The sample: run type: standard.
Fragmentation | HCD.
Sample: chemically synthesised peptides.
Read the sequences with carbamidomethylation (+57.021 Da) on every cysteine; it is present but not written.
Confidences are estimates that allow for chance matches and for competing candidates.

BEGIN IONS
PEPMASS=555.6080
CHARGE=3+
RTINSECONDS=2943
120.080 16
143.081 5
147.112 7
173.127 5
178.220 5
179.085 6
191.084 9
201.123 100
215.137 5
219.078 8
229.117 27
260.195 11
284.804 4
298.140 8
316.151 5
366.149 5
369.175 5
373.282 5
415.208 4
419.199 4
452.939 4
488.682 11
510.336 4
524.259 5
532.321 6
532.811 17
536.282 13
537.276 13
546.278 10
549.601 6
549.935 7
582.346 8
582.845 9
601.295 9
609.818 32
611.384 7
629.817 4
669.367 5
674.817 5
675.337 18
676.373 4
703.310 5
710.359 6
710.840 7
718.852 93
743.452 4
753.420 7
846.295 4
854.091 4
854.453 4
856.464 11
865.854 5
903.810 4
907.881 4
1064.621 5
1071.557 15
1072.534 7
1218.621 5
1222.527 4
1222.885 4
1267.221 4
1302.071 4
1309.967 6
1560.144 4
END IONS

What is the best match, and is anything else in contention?
DLSMFSQNMTHIIK
Match confidence: confident

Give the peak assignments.
201.123 is a2; 718.852 is y12++; 609.818 is y10++; 229.117 is b2; 675.337 is y11++; 120.080 is Imm-F; 1071.557 is y9; 536.282 is y9++; 260.195 is y2; 856.464 is y7; 191.084 is internal-SM-CO; 601.295 is y10-NH3++; 298.140 is b3-H2O; 219.078 is internal-SM; 549.935 is parent-NH3+++; 611.384 is y5; 147.112 is y1; 549.601 is parent-H2O+++; 316.151 is b3; 373.282 is y3; 1218.621 is y10; 703.310 is b12++; 366.149 is internal-SMF; 510.336 is y4